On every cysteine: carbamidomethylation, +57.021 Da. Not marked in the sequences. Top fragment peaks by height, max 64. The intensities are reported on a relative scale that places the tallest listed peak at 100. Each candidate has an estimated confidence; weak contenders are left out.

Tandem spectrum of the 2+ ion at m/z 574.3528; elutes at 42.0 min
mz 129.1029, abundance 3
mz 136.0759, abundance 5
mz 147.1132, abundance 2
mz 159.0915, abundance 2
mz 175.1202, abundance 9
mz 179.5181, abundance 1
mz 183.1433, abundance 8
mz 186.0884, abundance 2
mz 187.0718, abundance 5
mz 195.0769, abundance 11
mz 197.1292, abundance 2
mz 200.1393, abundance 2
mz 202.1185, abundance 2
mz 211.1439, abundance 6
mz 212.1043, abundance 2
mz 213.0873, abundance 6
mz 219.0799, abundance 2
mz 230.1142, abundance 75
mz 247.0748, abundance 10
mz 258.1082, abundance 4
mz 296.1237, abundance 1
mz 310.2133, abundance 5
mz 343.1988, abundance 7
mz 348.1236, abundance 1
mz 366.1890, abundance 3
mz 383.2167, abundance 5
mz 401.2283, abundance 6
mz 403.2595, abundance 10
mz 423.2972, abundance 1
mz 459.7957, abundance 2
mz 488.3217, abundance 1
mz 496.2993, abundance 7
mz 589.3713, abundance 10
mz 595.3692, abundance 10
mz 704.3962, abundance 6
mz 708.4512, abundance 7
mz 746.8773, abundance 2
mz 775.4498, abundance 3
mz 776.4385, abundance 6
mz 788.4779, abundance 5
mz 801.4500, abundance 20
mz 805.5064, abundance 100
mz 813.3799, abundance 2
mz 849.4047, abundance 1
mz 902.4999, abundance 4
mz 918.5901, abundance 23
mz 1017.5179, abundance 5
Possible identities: {"TQLPLVIHAR": "very strong"}
Matched intensity: 69% | Cleavages seen: 7 of 9 | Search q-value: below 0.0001 | Taxon: Brucella abortus | Order not shown by the fragments: T1-Q2, H8-A9
Peak annotations: 175.1202 = y1, 202.1185 = a2, 211.1439 = internal LP, 212.1043 = b2-H2O, 213.0873 = b2-NH3, 230.1142 = b2, 310.2133 = internal PLV, 343.1988 = b3, 366.1890 = y3-NH3, 383.2167 = y3, 403.2595 = y7(2+), 423.2972 = internal LPLV, 459.7957 = y8(2+), 496.2993 = y4, 595.3692 = y5, 708.4512 = y6, 788.4779 = y7-NH3, 805.5064 = y7, 918.5901 = y8

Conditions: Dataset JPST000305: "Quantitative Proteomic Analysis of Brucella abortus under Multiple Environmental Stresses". The analysed material came from Brucella abortus. Sample conditions: strain: 104-M; material: cells. The digestion used trypsin. These spectra were measured on Q Exactive.